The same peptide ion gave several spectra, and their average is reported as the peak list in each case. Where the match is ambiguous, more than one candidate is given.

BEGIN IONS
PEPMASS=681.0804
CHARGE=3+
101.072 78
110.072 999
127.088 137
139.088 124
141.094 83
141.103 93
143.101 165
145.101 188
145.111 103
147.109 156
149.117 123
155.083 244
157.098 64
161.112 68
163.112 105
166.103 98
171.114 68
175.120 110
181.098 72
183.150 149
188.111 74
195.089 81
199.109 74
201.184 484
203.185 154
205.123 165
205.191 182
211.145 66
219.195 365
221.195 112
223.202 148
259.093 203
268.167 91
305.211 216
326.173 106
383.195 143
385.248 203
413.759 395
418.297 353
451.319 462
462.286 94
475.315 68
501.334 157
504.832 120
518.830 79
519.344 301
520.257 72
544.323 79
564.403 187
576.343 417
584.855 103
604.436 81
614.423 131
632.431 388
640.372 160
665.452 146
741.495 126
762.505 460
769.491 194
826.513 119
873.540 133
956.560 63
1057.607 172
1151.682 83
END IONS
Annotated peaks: y1 (451.319); y2 (564.403); y3 (665.452); y4 (762.505); b1 (418.297); b2 (519.344); b3 (632.431); b4 (769.491); b4++ (385.248); b5 (826.513); b5++ (413.759); b6++ (462.286); b7++ (518.830); b8 (1151.682); b8++ (576.343); b9++ (640.372); y5-NH3 (873.540); b2-H2O (501.334); b3-H2O (614.423); a3 (604.436); a4 (741.495); GP-CO internal (127.088); GP internal (155.083); PT-CO internal (171.114); PT-H2O internal (181.098); PL-CO internal (183.150); HG internal (195.089); PT internal (199.109); PL internal (211.145); GPL internal (268.167); PLD internal (326.173); GPLD internal (383.195); immonium Q (101.072); immonium H (110.072); intact tag (305.211)
Interpretation: [iTRAQ8plex]-ITLHGPLDQPTLK[iTRAQ8plex]
ID confidence: 99%
Mods: an iTRAQ 8-plex tag on the N-terminus and an iTRAQ 8-plex tag on K13
Elemental formula: C79[13C]14H157N23[15N]2O25
Explained intensity: 64%
Backbone bonds with an ion: 12 of 12
Organism: Escherichia coli
Stretches of unproven order: none

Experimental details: The sample material stems from Escherichia coli. The technique used to fragment the peptides was HCD.